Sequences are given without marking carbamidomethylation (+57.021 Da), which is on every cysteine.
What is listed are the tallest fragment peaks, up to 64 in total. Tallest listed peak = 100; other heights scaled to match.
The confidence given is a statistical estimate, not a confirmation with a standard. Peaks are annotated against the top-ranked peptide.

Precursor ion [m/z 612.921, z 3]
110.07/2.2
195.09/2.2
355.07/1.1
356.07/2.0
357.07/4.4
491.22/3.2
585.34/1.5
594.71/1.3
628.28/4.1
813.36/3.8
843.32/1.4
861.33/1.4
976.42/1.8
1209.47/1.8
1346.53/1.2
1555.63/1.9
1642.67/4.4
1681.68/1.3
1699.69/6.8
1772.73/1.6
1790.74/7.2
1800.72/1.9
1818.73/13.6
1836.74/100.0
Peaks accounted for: 491.22 = y5 | 628.28 = y6 +H | 813.36 = y8 +GQ | 976.42 = y9 +Y | 1555.63 = y16 | 1642.67 = y17 +S | 1699.69 = y18 +G | 195.09 = b2 +HG | 861.33 = b10 | 1209.47 = b13 +YGQ | 1346.53 = b14 +H | 1681.68 = y18-H2O | 843.32 = b10-H2O | 1836.74 = prec | 110.07 = Imm-H
Rank 1: HGSSSGSSSSYGQHGS(+27.99)GSR 20%; alternatively HGSSSGSSSSYGQHGSGS(+27.99)R 20%
The site of the modification is ambiguous.

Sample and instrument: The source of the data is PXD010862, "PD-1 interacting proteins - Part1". Organism: Mus musculus. Experimental condition: material: CD4+ effector T cells; extract: Strep-Tactin affinity purification of PD-1 complexes. Cleaved with trypsin. What were the spectra measured on? Orbitrap Fusion Lumos. Fragment m/z values are singly charged equivalents where a charge could be assigned, and as recorded otherwise.